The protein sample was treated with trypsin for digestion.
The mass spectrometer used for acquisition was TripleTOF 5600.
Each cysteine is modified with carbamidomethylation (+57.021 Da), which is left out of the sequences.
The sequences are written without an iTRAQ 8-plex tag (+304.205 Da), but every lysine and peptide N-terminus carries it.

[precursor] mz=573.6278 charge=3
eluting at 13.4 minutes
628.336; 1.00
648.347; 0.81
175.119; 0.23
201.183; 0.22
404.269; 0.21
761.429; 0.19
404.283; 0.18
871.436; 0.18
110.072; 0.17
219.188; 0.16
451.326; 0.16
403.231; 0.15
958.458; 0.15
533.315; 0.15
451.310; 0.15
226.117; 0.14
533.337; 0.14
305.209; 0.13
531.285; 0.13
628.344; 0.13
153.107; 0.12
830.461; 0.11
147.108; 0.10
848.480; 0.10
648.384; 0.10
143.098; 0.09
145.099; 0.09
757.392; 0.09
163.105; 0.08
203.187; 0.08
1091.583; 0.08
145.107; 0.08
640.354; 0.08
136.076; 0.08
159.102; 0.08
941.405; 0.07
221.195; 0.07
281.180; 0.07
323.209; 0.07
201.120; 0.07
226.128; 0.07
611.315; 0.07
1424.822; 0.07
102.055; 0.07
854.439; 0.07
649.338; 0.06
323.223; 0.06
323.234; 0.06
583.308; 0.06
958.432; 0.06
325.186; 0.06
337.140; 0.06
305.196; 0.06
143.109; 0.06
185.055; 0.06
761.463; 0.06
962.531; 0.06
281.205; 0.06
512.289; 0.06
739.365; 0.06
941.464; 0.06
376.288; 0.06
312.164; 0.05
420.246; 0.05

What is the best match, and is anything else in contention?
VEDLSNEPQVER
Reliability: 99%

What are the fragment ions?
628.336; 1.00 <unknown>
648.347; 0.81 <b3>
175.119; 0.23 <y1>
201.183; 0.22 <unknown>
404.269; 0.21 <unknown>
761.429; 0.19 <b4>
404.283; 0.18 <b1>
871.436; 0.18 <y7>
110.072; 0.17 <unknown>
219.188; 0.16 <unknown>
451.326; 0.16 <unknown>
403.231; 0.15 <y3>
958.458; 0.15 <y8>
533.315; 0.15 <b2>
451.310; 0.15 <unknown>
226.117; 0.14 <unknown>
533.337; 0.14 <unknown>
305.209; 0.13 <unknown>
531.285; 0.13 <y4>
628.344; 0.13 <y5>
153.107; 0.12 <unknown>
830.461; 0.11 <b5-18>
147.108; 0.10 <unknown>
848.480; 0.10 <b5>
648.384; 0.10 <unknown>
143.098; 0.09 <unknown>
145.099; 0.09 <unknown>
757.392; 0.09 <y6>
163.105; 0.08 <unknown>
203.187; 0.08 <unknown>
1091.583; 0.08 <unknown>
145.107; 0.08 <unknown>
640.354; 0.08 <unknown>
136.076; 0.08 <unknown>
159.102; 0.08 <unknown>
941.405; 0.07 <unknown>
221.195; 0.07 <unknown>
281.180; 0.07 <unknown>
323.209; 0.07 <unknown>
201.120; 0.07 <unknown>
226.128; 0.07 <unknown>
611.315; 0.07 <y5-17>
1424.822; 0.07 <unknown>
102.055; 0.07 <E immonium>
854.439; 0.07 <unknown>
649.338; 0.06 <unknown>
323.223; 0.06 <unknown>
323.234; 0.06 <unknown>
583.308; 0.06 <unknown>
958.432; 0.06 <unknown>
325.186; 0.06 <internal PQV>
337.140; 0.06 <unknown>
305.196; 0.06 <unknown>
143.109; 0.06 <unknown>
185.055; 0.06 <unknown>
761.463; 0.06 <unknown>
962.531; 0.06 <unknown>
281.205; 0.06 <unknown>
512.289; 0.06 <unknown>
739.365; 0.06 <y6-18>
941.464; 0.06 <unknown>
376.288; 0.06 <a1>
312.164; 0.05 <unknown>
420.246; 0.05 <unknown>

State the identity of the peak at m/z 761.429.
For m/z 761.429, the assignment is b4: the first 4 residues (VEDL), charge 1+.

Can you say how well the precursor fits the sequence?
A theoretical m/z of 573.6336 puts the error at -10.1 ppm.

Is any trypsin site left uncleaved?
None present.